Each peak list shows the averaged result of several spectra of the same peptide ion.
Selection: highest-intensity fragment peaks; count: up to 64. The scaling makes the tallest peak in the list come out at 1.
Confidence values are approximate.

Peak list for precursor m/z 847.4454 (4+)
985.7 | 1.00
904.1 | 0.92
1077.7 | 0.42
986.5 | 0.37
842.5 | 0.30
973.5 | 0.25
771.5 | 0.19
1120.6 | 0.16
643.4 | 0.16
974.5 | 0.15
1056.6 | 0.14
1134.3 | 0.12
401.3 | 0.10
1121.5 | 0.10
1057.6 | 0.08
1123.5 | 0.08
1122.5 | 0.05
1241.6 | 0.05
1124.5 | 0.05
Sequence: STRPEGDLGPLHAFTAGVYIALM(ox)MAQIEILR - fair, 80% / STRPEGDLGPLHAFTAGVYIALMM(ox)AQIEILR - speculative, 10%
Same sequence; the site is what is uncertain.
Ions assigned, assuming the first:
401.3: y3
643.4: y5
771.5: y6
842.5: y7
973.5: y8
1120.6: y9
1123.5: b11
904.1: b18^2+
985.7: b19^2+
1077.7: b21^2+
1134.3: b22^2+
974.5: y8 13C
1121.5: y9 13C
1124.5: b11 13C

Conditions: Sample: Zea mays. Fragment ions were generated by HCD. The fragment scans are low resolution (about ±0.5 m/z).